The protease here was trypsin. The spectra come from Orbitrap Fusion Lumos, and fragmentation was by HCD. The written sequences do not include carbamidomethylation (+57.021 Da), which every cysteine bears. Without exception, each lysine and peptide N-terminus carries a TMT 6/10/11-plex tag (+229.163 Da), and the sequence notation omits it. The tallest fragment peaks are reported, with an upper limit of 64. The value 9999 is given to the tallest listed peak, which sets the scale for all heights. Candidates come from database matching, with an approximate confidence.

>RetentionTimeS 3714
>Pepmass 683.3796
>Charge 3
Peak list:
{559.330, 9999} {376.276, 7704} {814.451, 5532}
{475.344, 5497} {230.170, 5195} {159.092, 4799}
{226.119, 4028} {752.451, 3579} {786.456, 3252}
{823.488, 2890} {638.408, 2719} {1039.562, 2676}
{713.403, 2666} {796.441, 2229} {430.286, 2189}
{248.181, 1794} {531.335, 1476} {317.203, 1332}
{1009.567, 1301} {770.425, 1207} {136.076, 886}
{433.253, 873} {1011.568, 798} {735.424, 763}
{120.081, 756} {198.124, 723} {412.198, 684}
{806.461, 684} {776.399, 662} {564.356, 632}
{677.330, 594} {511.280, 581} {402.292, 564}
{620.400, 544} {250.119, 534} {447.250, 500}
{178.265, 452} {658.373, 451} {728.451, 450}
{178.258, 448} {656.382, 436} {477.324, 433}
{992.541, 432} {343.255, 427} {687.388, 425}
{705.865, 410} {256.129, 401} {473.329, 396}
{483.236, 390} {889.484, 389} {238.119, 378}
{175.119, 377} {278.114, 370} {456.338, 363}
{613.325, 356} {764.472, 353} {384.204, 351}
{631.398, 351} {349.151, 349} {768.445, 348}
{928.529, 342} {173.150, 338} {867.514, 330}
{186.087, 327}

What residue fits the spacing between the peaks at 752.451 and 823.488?
Taking the difference yields 71.037, in agreement with alanine (A), residue mass 71.037.

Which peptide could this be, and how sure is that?
SLEPGTPQWANYVK
How sure: 0.99
Alternative assignments: none in contention

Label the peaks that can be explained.
b3 = 559.330, y1 = 376.276, b6 = 814.451, y2 = 475.344, cleaved tag = 230.170, immonium W = 159.092, int PQ = 226.119, y4 = 752.451, a6 = 786.456, y5 = 823.488, y3 = 638.408, b8 = 1039.562, b5 = 713.403, b6-H2O = 796.441, b2 = 430.286, a3 = 531.335, b1 = 317.203, y6 = 1009.567, immonium Y = 136.076, a8 = 1011.568, y4-NH3 = 735.424, int PQ-CO = 198.124, int PQW = 412.198, y5-NH3 = 806.461, a2 = 402.292, y3-H2O = 620.400, int NY-CO = 250.119, b4 = 656.382, y6-NH3 = 992.541, int PGT = 256.129, int PQWA = 483.236, int PGT-H2O = 238.119, int NY = 278.114, int ANY = 349.151, int AN = 186.087

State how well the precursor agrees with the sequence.
Error +1.2 ppm vs. calculated m/z 683.3788.